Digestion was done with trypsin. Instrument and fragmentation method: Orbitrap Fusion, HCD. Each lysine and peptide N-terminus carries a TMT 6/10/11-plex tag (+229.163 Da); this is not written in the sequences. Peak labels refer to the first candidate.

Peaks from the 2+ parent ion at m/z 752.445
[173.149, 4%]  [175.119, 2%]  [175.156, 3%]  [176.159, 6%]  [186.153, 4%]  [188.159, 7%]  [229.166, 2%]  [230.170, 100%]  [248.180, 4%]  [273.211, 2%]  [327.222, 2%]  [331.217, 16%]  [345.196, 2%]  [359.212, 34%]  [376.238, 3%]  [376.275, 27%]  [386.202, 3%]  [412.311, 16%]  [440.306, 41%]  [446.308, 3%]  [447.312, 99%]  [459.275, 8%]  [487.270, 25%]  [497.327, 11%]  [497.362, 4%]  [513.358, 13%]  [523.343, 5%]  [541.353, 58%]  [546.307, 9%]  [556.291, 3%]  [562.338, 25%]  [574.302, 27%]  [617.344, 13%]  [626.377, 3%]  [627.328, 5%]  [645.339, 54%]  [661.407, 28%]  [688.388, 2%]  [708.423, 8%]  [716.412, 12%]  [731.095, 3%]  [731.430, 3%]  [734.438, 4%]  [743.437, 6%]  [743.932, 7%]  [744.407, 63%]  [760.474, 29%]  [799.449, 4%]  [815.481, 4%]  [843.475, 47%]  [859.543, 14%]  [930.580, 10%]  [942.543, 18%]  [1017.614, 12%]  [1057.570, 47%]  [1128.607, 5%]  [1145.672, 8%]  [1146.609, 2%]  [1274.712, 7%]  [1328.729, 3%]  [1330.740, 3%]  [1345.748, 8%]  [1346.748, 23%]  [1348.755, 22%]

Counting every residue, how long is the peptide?
10 residues in total.

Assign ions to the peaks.
376.275 (y1 +K), 447.312 (y2 +A), 562.338 (y3 +D), 661.407 (y4 +V), 760.474 (y5 +V), 859.543 (y6 +V), 930.580 (y7 +A), 1017.614 (y8 +S), 1145.672 (y9 +Q), 359.212 (b1 +E), 487.270 (b2 +Q), 574.302 (b3 +S), 645.339 (b4 +A), 744.407 (b5 +V), 843.475 (b6 +V), 942.543 (b7 +V), 1057.570 (b8 +D), 1128.607 (b9 +A), 556.291 (b3-H2O), 627.328 (b4-H2O), 331.217 (a1), 459.275 (a2), 546.307 (a3), 617.344 (a4), 716.412 (a5), 815.481 (a6), 743.437 (p-H2O++), 743.932 (p-NH3++), 386.202 (int QSAV), 230.170 (whole tag)

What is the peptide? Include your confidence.
EQSAVVVDAK, 0.99